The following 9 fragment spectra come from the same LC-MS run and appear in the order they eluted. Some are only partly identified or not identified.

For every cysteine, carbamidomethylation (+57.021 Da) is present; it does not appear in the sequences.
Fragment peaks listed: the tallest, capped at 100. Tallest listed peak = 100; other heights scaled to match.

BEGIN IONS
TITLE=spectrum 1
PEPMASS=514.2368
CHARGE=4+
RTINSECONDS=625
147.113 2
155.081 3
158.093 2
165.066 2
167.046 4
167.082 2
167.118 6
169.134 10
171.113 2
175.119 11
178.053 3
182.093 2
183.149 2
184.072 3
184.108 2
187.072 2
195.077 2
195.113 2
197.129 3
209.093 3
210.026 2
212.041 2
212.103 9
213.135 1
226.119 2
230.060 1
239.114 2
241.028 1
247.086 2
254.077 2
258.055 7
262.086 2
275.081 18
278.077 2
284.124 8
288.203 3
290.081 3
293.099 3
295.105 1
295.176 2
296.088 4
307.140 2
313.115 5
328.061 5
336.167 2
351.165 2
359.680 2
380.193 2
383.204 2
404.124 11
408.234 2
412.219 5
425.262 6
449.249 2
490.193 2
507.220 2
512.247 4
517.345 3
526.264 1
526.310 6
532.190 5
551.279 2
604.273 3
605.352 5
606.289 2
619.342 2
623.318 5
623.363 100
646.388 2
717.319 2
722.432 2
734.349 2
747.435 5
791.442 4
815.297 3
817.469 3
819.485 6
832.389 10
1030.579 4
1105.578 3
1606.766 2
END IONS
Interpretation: unassigned
Observed mass: 2052.918 Da

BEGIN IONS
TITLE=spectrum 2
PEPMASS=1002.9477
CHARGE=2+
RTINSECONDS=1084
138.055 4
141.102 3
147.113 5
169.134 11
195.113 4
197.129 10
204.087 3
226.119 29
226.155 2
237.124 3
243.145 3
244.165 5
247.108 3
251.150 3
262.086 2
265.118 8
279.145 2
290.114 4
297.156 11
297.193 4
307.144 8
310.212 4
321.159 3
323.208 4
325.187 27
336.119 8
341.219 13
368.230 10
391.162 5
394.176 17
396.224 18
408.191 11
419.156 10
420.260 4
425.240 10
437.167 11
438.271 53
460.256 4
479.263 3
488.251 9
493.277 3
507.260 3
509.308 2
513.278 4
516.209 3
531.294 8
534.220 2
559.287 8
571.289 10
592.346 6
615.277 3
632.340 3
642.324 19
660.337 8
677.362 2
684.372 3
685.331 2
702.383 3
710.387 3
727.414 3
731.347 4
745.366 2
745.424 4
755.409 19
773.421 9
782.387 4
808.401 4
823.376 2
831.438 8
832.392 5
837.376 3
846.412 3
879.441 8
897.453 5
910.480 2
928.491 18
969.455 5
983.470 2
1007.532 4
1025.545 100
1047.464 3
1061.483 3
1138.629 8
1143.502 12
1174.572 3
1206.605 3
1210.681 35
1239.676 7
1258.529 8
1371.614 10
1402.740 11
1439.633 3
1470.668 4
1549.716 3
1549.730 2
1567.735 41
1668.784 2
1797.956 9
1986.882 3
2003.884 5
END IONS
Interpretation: not identified
Observed mass: 2003.881 Da

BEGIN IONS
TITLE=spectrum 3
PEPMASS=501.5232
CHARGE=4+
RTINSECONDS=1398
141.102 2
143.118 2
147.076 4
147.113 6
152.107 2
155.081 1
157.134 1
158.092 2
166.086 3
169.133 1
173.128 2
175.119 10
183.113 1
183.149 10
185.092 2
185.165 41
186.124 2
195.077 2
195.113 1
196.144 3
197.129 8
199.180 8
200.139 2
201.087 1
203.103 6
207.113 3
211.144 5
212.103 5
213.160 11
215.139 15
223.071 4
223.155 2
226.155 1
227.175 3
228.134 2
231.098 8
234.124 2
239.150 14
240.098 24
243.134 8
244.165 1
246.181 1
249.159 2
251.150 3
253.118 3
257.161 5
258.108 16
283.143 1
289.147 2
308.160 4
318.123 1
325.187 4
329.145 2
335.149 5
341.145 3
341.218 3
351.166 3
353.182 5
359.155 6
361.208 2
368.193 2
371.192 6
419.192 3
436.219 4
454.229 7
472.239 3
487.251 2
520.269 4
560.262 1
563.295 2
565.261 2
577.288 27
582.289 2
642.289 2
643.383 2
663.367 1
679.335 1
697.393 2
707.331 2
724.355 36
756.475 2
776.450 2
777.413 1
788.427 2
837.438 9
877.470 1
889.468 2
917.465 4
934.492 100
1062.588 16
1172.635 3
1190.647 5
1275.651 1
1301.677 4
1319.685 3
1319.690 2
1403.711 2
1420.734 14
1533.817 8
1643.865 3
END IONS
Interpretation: unassigned
Observed mass: 2002.064 Da

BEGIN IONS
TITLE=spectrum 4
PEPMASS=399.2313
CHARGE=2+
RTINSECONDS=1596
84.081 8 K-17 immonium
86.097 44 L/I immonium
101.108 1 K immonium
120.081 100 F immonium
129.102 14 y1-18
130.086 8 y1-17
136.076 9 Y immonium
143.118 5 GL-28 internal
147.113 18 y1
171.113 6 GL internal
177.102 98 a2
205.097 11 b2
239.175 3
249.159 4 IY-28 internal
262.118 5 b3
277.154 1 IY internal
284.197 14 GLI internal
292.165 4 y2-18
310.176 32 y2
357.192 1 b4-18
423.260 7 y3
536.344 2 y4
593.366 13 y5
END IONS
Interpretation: GFGLIYK
Estimated confidence: fairly high
Could also be: n/a
Modified residues: none
Intensity explained: 99%
Source protein: 40S ribosomal protein S24 (PF3D7_0519400, Q8I3R6)
Protein's organism: Plasmodium falciparum
Observed mass: 796.448 Da

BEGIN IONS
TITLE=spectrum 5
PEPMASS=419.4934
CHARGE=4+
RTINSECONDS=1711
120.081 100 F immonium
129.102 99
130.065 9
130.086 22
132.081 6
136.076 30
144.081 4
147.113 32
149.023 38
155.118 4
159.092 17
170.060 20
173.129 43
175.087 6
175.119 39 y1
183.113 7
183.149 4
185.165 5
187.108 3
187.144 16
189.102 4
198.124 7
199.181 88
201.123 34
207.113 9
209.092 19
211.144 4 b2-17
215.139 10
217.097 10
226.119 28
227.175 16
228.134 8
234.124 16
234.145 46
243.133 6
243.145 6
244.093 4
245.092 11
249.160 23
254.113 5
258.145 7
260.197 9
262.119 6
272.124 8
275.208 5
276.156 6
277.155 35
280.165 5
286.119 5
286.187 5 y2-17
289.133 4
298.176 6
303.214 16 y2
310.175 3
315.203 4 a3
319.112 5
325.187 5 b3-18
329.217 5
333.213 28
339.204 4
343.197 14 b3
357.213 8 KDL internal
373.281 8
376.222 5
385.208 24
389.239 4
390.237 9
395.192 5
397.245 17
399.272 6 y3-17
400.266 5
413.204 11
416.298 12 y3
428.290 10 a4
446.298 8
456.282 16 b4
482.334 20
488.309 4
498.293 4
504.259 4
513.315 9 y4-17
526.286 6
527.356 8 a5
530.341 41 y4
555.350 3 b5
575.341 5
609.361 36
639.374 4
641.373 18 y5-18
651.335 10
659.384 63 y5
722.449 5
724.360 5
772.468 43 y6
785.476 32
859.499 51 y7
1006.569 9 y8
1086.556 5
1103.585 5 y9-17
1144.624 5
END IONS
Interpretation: VKDLVNFSLENIKR
Estimated confidence: high
Could also be: n/a
Modified residues: none
Intensity explained: 31%
Source protein: protein-L-isoaspartate(D-aspartate) O-methyltransferase (PF3D7_1432700, A0A144A3E6)
Protein's organism: Plasmodium falciparum
Observed mass: 1673.944 Da
Probably mixed in: LIYLVSK, charge 2, m/z 418.27; its peaks: y1 147.113, b2 227.175, y2 234.145, y3 333.213, b3 390.237, y4 446.298, y5 609.361, y6 722.449

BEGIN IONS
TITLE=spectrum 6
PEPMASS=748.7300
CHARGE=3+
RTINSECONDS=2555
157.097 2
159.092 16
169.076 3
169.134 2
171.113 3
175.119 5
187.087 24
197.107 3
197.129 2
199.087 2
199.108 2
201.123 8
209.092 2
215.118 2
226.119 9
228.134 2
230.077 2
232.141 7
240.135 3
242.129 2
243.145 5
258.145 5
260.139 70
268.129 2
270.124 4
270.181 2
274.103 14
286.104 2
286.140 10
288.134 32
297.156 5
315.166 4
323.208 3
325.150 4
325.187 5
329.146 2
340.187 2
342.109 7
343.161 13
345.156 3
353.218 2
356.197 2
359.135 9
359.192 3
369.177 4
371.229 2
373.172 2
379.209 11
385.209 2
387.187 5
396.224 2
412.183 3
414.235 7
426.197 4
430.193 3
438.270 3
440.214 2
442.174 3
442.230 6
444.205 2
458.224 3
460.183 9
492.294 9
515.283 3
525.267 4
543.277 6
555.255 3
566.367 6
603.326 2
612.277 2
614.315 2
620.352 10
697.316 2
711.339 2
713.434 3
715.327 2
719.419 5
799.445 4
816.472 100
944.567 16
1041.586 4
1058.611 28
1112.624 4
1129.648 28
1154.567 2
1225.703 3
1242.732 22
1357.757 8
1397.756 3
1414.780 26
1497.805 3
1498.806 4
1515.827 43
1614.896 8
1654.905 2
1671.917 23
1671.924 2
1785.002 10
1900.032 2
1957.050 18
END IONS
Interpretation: no peptide assigned
Observed mass: 2243.168 Da

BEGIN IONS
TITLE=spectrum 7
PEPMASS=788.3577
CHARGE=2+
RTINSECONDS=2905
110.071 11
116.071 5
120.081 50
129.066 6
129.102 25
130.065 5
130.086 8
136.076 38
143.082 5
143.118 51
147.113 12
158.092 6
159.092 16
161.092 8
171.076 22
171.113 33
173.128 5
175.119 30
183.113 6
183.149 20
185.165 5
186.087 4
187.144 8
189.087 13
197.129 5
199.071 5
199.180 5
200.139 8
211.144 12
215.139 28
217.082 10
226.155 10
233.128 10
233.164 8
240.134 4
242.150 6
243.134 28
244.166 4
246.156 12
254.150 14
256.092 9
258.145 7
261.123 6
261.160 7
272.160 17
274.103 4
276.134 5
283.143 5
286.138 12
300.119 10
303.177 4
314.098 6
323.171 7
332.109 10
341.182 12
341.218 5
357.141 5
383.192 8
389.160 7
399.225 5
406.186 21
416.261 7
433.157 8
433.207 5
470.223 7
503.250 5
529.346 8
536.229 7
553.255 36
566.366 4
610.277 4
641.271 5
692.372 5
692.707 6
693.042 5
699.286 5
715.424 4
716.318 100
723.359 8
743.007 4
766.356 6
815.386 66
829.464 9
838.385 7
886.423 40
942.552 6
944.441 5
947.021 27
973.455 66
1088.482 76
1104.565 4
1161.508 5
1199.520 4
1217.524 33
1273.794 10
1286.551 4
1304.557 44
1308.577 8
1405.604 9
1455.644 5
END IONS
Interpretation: unidentified
Observed mass: 1574.701 Da
Seems to contain ions of: LPIGDIATQFFADHDIFCAGR, charge 3, m/z 788.72; its peaks: y1 175.119, b2 211.144, y3 303.177, y5 610.277, y6 723.359, y7 838.385, y10 1161.508, y11 1308.577, y12 1455.644

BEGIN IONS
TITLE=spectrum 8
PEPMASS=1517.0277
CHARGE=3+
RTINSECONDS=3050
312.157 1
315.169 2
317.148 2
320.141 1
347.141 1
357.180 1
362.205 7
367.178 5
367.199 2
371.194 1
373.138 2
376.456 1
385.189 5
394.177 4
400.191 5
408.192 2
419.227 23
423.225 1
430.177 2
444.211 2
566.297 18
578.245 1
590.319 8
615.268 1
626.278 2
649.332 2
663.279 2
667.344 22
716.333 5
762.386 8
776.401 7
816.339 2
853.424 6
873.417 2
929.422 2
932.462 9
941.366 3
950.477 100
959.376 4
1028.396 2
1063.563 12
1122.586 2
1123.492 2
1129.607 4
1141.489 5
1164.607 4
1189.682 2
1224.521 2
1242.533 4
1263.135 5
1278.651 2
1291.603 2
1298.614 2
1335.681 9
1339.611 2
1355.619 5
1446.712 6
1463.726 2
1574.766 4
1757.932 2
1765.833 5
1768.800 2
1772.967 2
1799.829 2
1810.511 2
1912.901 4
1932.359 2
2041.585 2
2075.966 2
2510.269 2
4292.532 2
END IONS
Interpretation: no confident match
Observed mass: 4548.061 Da

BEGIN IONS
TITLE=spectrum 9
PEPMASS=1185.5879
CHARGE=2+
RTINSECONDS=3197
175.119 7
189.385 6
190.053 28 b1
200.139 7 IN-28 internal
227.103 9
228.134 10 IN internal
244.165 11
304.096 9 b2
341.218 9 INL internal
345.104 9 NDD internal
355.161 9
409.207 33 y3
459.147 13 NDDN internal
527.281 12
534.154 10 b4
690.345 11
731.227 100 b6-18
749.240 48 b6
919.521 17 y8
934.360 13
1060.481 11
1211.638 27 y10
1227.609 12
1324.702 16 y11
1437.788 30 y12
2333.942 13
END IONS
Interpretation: [Acetyl]-M[Oxidation]NDDNTLALLYEGINLIFDK
Estimated confidence: fairly high
Could also be: n/a
Modified residues: acetylation on the N-terminus and oxidation on M1
Intensity explained: 76%
Source protein: Pre-rRNA-processing protein TSR2, putative (PF3D7_0106400, Q8I278)
Protein's organism: Plasmodium falciparum
Observed mass: 2369.161 Da

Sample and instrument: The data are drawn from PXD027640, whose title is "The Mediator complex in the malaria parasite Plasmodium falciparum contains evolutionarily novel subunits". Sample: Plasmodium falciparum 3D7. Sample details: strain: 3D7; genotype: PfMed31 HA-tagged; treatment: bait: PfMed31-HA. Protease used: trypsin. Run on Q Exactive.